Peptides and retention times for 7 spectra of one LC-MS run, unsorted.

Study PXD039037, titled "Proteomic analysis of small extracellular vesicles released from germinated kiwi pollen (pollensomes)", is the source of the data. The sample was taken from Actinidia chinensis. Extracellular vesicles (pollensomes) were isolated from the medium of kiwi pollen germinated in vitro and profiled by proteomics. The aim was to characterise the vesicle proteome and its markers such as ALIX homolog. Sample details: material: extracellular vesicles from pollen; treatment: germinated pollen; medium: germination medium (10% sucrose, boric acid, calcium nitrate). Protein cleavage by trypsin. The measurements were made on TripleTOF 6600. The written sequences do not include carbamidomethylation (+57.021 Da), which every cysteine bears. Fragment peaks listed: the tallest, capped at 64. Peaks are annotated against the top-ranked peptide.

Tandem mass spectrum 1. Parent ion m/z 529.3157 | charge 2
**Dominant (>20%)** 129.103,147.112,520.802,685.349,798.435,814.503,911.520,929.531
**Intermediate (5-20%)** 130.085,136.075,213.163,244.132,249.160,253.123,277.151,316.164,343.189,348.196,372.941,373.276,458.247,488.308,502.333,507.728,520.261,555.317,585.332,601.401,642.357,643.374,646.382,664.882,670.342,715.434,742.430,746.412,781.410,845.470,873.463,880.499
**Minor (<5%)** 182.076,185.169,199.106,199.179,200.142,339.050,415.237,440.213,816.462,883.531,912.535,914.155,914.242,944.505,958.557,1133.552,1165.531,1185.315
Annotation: 147.11 -> y1 | 488.31 -> y4 | 715.43 -> y6 | 814.50 -> y7 | 929.53 -> y8 | 244.13 -> b2 | 685.35 -> b6 | 798.44 -> b7 | 911.52 -> b8 | 129.10 -> y1-18 | 130.09 -> y1-17 | 440.21 -> b4-17 | 277.15 -> b5-17(2+) | 781.41 -> b7-17 | 520.80 -> p-17(2+)
Peptide call: KDVNLDLIK
Match probability: 0.99
Retention time: 26.4 min

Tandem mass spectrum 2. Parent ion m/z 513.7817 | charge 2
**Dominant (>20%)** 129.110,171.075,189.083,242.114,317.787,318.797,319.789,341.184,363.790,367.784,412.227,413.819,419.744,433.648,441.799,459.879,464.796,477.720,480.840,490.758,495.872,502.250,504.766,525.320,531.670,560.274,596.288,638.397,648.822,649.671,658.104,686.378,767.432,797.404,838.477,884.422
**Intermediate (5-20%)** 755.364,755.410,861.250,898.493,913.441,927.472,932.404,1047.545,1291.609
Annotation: 412.23 -> y4 | 525.32 -> y5 | 638.40 -> y6 | 767.43 -> y7 | 838.48 -> y8 | 419.74 -> y8(2+) | 502.25 -> b5 | 686.38 -> b7 | 171.08 -> b2-18 | 242.11 -> b3-18
Peptide call: STAEIIAHGK
Match probability: 0.99
Retention time: 16.7 min

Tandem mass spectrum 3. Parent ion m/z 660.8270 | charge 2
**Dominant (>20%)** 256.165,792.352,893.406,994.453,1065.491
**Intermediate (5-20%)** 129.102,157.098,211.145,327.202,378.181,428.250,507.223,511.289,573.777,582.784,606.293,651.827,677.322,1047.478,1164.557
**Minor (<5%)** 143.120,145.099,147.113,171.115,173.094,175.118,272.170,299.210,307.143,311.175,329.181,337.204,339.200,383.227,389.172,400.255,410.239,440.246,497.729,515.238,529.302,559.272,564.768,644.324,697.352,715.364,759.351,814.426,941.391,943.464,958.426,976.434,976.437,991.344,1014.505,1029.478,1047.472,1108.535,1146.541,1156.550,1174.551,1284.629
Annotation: 147.11 -> y1 | 307.14 -> y2 | 378.18 -> y3 | 507.22 -> y4 | 606.29 -> y5 | 677.32 -> y6 | 792.35 -> y7 | 893.41 -> y8 | 994.45 -> y9 | 497.73 -> y9(2+) | 1065.49 -> y10 | 1164.56 -> y11 | 582.78 -> y11(2+) | 157.10 -> b2 | 256.17 -> b3 | 327.20 -> b4 | 428.25 -> b5 | 529.30 -> b6 | 644.32 -> b7 | 715.36 -> b8 | 814.43 -> b9 | 943.46 -> b10 | 1014.51 -> b11 | 1174.55 -> b12 | 976.44 -> y9-18 | 1047.48 -> y10-18 | 1146.54 -> y11-18 | 573.78 -> y11-18(2+) | 410.24 -> b5-18 | 511.29 -> b6-18 | 697.35 -> b8-18 | 129.10 -> a2 | 299.21 -> a4 | 400.26 -> a5 | 651.83 -> p-18(2+) | 145.10 -> int(AT-28) | 171.12 -> int(VA) | 173.09 -> int(AT)
Peptide call: GVVATTDAVEACK
Match probability: 0.99
Retention time: 21.0 min

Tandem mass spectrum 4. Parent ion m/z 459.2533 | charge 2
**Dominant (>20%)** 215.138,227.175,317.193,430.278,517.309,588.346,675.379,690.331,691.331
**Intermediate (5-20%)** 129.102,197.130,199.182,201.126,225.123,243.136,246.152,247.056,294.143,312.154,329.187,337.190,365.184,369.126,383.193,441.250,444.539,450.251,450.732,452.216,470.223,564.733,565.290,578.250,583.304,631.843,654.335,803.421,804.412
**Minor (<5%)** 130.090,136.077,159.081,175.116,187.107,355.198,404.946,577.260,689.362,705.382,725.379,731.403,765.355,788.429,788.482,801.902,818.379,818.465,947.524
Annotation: 175.12 -> y1 | 317.19 -> y3 | 430.28 -> y4 | 517.31 -> y5 | 588.35 -> y6 | 675.38 -> y7 | 243.14 -> b2 | 329.19 -> y7-18(2+) | 225.12 -> b2-18 | 312.15 -> b3-18 | 383.19 -> b4-18 | 470.22 -> b5-18 | 583.30 -> b6-18 | 725.38 -> b8-18 | 215.14 -> a2 | 450.25 -> p-18(2+)
Peptide call: ELSASLAAR
Match probability: 0.90
Retention time: 22.0 min

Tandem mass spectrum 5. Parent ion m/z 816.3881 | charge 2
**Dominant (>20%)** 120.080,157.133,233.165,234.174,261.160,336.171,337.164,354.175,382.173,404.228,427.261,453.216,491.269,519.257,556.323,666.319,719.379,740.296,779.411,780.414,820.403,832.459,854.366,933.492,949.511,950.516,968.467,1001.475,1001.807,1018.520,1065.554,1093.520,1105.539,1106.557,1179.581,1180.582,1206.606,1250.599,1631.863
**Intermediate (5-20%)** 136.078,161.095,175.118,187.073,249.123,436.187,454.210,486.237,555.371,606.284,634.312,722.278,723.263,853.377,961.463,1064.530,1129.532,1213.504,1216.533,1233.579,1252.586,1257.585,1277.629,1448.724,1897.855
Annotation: 175.12 -> y1 | 404.23 -> y4 | 519.26 -> y5 | 666.32 -> y6 | 779.41 -> y7 | 949.51 -> y9 | 1064.53 -> y10 | 1179.58 -> y11 | 1250.60 -> y12 | 382.17 -> b4 | 453.22 -> b5 | 740.30 -> b8 | 853.38 -> b9 | 1233.58 -> y12-17 | 436.19 -> b5-17 | 722.28 -> b8-18 | 723.26 -> b8-17 | 120.08 -> imm. F
Peptide call: [-17.0265]-QNGVADDGILFDTGAR
Match probability: 0.99
Retention time: 35.8 min

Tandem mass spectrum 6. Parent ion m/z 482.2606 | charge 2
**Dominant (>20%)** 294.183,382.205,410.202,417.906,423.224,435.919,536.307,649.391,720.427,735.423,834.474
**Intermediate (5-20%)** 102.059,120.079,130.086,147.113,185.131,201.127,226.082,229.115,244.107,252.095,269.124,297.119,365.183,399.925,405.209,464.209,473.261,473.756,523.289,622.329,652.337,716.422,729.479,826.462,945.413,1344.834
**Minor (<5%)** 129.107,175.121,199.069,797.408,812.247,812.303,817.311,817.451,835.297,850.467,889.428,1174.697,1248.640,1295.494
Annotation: 147.11 -> y1 | 294.18 -> y2 | 423.22 -> y3 | 536.31 -> y4 | 649.39 -> y5 | 720.43 -> y6 | 834.47 -> y7 | 130.09 -> y1-17 | 405.21 -> y3-18 | 817.45 -> y7-17 | 226.08 -> b2-18 | 297.12 -> b3-18 | 410.20 -> b4-18 | 523.29 -> b5-18 | 652.34 -> b6-18 | 473.26 -> p-18(2+) | 120.08 -> imm. F
Peptide call: ENALLEFK
Match probability: 0.99
Retention time: 31.3 min

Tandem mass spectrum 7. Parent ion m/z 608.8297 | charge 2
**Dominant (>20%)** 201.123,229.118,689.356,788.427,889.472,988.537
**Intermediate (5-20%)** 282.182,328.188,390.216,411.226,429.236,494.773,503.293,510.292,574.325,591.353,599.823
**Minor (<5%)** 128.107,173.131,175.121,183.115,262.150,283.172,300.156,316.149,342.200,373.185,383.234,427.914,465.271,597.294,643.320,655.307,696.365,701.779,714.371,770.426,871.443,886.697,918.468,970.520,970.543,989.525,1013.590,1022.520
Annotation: 175.12 -> y1 | 262.15 -> y2 | 390.22 -> y3 | 503.29 -> y4 | 574.33 -> y5 | 689.36 -> y6 | 788.43 -> y7 | 889.47 -> y8 | 988.54 -> y9 | 494.77 -> y9(2+) | 229.12 -> b2 | 328.19 -> b3 | 429.24 -> b4 | 643.32 -> b6 | 714.37 -> b7 | 373.19 -> y3-17 | 770.43 -> y7-18 | 970.54 -> y9-18 | 411.23 -> b4-18 | 510.29 -> b5-18 | 696.37 -> b7-18 | 201.12 -> a2 | 599.82 -> p-18(2+) | 300.16 -> int(DAL) | 316.15 -> int(TVD)
Peptide call: DIVTVDALQSR
Match probability: 0.99
Retention time: 29.0 min